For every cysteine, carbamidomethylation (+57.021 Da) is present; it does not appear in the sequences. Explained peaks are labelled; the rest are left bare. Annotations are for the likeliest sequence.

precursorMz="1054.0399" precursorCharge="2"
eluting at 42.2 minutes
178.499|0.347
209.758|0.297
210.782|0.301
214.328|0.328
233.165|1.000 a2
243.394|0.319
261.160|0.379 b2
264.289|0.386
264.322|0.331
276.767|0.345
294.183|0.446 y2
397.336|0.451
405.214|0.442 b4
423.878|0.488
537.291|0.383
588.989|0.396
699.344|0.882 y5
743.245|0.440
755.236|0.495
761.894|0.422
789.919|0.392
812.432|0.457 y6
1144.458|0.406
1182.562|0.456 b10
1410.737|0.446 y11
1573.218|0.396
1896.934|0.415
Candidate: FLSGEYDKIELIYNQFK
Confidence in the match: 0.90
Competing matches: -
PTMs: none
Molecular formula: C100H147N21O29
Precursor error: -1.0 ppm
Backbone bonds with an ion: 7 of 16
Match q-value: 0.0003
From protein: ATP synthase gamma chain (atpG, A5FL19)
Taxon: Flavobacterium johnsoniae

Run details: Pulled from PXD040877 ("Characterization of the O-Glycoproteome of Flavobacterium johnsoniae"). Species: Flavobacterium johnsoniae UW101. Recorded for this sample: strain: UW101; extract: SDS-PAGE gel bands, trypsin digest. Proteins were digested with trypsin. The spectra were recorded on Orbitrap Fusion Lumos.